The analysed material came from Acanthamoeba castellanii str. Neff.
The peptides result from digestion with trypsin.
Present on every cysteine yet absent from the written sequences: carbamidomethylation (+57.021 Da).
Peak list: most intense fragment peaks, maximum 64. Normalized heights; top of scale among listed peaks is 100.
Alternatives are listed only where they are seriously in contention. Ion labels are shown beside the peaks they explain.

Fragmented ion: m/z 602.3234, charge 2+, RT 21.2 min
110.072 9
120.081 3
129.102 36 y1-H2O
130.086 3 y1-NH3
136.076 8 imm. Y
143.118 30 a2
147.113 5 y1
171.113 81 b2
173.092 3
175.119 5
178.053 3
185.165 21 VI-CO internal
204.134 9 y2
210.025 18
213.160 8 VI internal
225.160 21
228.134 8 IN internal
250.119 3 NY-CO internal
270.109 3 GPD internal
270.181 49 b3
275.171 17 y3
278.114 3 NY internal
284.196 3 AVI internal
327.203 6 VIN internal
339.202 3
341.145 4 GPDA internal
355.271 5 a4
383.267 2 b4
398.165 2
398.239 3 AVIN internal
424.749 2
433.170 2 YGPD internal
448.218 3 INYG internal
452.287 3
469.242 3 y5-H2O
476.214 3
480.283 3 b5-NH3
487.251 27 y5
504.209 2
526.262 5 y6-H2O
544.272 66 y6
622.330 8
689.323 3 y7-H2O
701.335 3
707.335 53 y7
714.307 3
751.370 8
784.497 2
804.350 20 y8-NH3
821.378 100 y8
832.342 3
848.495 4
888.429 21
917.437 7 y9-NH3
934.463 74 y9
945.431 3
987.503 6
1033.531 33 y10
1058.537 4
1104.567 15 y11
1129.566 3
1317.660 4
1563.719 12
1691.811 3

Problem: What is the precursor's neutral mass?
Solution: Neutral mass = 2 × (m/z − 1.00728) = 1202.632 Da.

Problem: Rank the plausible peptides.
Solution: VAVINYGPDAGK
Conf.: 99%